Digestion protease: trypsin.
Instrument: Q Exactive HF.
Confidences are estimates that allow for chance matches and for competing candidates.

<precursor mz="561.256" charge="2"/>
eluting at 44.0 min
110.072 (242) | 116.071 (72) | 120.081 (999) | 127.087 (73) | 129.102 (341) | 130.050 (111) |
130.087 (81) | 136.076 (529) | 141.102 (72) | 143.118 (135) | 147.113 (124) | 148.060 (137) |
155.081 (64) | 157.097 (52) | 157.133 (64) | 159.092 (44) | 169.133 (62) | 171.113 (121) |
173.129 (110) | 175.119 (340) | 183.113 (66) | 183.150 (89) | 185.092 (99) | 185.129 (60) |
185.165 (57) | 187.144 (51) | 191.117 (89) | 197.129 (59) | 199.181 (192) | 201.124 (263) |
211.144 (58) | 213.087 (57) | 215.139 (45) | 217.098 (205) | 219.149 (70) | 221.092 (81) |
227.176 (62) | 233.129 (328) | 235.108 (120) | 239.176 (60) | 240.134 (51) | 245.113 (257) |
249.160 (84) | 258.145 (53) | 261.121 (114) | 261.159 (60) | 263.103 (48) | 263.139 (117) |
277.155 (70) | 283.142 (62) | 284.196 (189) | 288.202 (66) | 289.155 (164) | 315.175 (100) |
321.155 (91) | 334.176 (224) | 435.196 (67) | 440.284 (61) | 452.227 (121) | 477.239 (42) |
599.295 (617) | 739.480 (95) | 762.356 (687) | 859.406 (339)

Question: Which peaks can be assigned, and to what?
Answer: 120.081 Imm-F; 136.076 Imm-Y; 175.119 y1; 185.092 DP-28 internal; 213.087 DP internal; 233.129 PY-28 internal; 235.108 a2; 261.121 PY internal; 263.103 b2; 321.155 y2-17; 435.196 y3-17; 452.227 y3; 599.295 y4; 762.356 y5; 859.406 y6

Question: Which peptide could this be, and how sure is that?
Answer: FDPYFNYR - 98%

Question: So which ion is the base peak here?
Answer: The signal at m/z 120.081 corresponds to Imm-F, namely the immonium ion of phenylalanine.

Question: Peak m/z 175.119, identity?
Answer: The peak at m/z 175.119 is assigned to y1, which represents the last residue (R), charge 1+.